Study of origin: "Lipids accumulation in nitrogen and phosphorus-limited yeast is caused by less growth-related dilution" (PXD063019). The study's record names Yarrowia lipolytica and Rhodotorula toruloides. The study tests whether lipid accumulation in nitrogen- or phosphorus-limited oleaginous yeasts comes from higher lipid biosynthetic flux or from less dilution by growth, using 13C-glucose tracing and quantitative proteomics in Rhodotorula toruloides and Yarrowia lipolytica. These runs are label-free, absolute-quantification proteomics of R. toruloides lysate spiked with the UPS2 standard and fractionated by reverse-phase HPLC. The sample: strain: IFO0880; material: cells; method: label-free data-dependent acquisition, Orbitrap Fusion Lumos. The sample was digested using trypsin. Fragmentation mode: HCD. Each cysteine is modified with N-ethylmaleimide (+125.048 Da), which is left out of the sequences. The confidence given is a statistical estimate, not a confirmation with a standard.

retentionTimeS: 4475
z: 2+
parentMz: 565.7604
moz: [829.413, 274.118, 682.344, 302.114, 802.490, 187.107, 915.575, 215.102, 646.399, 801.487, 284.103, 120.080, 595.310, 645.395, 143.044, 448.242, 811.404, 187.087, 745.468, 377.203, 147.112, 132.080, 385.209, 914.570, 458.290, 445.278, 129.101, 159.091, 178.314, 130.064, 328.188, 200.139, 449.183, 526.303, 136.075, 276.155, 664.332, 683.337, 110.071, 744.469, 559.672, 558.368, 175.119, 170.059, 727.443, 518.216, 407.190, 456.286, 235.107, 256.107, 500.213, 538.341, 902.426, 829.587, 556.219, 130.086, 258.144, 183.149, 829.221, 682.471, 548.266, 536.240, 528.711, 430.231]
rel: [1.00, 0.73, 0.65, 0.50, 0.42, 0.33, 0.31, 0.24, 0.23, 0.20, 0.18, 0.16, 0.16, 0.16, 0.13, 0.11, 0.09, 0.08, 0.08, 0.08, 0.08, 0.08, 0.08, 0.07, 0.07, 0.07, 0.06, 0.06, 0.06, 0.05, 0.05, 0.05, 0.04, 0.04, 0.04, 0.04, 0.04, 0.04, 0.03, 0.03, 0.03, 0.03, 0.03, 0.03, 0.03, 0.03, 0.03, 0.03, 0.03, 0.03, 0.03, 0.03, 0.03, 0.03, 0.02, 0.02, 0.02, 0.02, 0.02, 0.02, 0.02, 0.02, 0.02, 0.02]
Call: DWFSFATEK
Match confidence: secure
Chemical formula: C54H71N11O16
Calculated monoisotopic mass: 1129.5080 Da
Mass error: -1.6 ppm
Share of listed intensity explained: 54%
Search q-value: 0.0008
Neutral mass: 1129.506 Da
Marked peaks:
120.080  F immonium
129.101  y1-H2O
130.086  y1-NH3
147.112  y1
159.091  W immonium
235.107  int. FS
258.144  y2-H2O
274.118  a2
276.155  y2
284.103  b2-H2O
302.114  b2
377.203  y3
430.231  y4-H2O
448.242  y4
449.183  b3
595.310  y5
664.332  y6-H2O
682.344  y6
811.404  y7-H2O
829.413  y7
Likely co-fragmented peptide: DVLGVSLGGALK (2+), giving b2 215.102, b3 328.188, b4 385.209, y5 445.278, y7 645.395, y9 801.487, y10 914.570